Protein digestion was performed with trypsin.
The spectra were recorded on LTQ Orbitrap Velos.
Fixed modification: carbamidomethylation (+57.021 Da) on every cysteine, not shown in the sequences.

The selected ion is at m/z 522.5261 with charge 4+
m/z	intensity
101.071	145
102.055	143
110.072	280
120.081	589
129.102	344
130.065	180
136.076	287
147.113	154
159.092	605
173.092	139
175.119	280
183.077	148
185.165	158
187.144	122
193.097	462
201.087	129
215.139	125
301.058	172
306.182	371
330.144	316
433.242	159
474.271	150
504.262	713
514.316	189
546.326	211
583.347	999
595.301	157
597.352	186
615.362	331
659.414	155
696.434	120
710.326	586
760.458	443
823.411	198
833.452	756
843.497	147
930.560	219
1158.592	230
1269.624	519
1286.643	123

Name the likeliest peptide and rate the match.
FRPLTWQTSHPYVLADR
Reliability: very high, 99%

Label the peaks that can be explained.
101.07 imm Q, 110.07 imm H, 120.08 imm F, 136.08 imm Y, 159.09 imm W, 175.12 y1+, 474.27 y4+, 514.32 b4+, 595.30 y15+++, 597.35 b5-H2O+, 615.36 b5+, 833.45 y7+, 1158.59 y10+, 1269.62 y11-NH3+, 1286.64 y11+

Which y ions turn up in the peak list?
y1, y4, y7, y10, y11 and y15.

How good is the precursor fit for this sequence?
Against the calculated m/z of 522.5260, the error is +0.2 ppm.

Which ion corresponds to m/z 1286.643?
m/z: 1286.643 | Ion: y11+ | Description: the last 11 residues (QTSHPYVLADR), charge 1+

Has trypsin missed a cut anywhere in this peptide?
Missed cleavages: none.